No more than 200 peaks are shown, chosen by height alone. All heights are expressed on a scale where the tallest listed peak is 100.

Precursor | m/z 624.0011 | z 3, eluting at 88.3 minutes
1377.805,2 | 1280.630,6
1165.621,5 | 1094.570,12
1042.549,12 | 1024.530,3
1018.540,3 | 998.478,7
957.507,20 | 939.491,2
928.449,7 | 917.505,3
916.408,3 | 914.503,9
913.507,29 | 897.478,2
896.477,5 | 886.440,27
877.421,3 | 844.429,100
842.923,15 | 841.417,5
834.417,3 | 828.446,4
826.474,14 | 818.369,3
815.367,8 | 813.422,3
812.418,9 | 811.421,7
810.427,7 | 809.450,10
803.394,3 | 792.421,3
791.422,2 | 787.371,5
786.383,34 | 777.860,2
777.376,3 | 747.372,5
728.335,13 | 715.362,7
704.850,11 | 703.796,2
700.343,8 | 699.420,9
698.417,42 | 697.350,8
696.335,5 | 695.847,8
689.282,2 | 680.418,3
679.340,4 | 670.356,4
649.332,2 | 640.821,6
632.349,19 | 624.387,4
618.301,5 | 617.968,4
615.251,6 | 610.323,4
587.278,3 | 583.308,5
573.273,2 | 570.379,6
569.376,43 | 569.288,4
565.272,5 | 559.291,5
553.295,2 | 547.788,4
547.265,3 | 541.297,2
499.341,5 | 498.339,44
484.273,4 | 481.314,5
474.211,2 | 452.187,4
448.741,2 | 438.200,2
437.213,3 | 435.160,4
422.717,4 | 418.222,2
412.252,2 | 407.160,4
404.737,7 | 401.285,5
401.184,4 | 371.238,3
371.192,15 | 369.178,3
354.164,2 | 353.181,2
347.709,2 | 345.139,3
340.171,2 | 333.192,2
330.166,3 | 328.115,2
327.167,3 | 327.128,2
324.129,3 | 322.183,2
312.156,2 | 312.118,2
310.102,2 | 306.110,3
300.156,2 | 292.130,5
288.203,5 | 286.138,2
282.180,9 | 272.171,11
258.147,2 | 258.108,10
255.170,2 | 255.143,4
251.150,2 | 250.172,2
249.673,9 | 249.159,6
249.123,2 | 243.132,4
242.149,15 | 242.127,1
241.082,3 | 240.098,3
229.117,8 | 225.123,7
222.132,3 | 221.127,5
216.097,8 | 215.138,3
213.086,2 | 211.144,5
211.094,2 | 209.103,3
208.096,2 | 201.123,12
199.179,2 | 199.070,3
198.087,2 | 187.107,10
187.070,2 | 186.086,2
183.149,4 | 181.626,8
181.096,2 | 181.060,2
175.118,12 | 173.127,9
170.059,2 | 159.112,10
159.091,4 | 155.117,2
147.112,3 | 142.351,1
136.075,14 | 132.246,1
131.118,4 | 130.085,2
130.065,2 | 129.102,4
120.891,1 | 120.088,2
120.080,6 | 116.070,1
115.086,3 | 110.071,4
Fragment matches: 498.339 = y4 | 569.376 = y5 | 698.417 = y6 | 913.507 = y8 | 371.192 = b3 | 242.149 = b2 | 826.474 = y7 | 1042.549 = y9 | 175.118 = y1 | 809.450 = y7-NH3 | 914.503 = y8 isotope | 249.673 = y4++ | 282.180 = internal APL | 699.420 = y6 isotope | 697.350 = b7-H2O | 810.427 = b8-H2O | 404.737 = y7-H2O++ | 715.362 = b7 | 225.123 = b2-NH3 | 570.379 = y5 isotope | 896.477 = y8-NH3 | 499.341 = y4 isotope | 288.203 = y2 | 401.285 = y3 | 481.314 = y4-NH3 | 484.273 = b4 | 828.446 = b8 | 610.323 = b6-H2O | 330.166 = internal SLE | 1024.530 = y9-H2O | 345.139 = internal ESQ | 541.297 = b5 | 897.478 = y8-NH3 isotope | 300.156 = internal ELG | 448.741 = y8-NH3++ | 353.181 = b3-H2O | 327.128 = internal ESQ-H2O | 354.164 = b3-NH3 | 312.156 = internal SLE-H2O | 250.172 = y4++ isotope
Candidates, best first: {"LQELGSSLESQEAPLLR": "very strong, 99%"}
PTMs: none | Elemental formula: C80H136N22O29 | Calculated mass: 1868.9844 Da | Precursor mass error: -1.5 ppm | From protein: Brefeldin A-inhibited guanine nucleotide-exchange protein 3 (BIG3, Q9LPC5) | Taxon: Arabidopsis thaliana | Observed mass: 1868.981 Da
Probably mixed in: VSLYQDAHIPDNFVPR [z=3] - 187.107 = b2 | 272.171 = y2 | 371.238 = y3 | 632.349 = y5 | 747.372 = y6 | 777.376 = b7 | 844.429 = y7 | 957.507 = y8 | 1094.570 = y9 | 1280.630 = y11

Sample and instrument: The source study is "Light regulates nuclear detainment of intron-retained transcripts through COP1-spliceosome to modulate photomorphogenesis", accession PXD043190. The sample is from Arabidopsis thaliana. The sample: genotype: DCS3 overexpression (HA tag); treatment: immunoprecipitation bait DCS3 (HA tag). Peptides were produced with trypsin as the protease. Peptides were fragmented with HCD and the spectra were recorded on Orbitrap Fusion.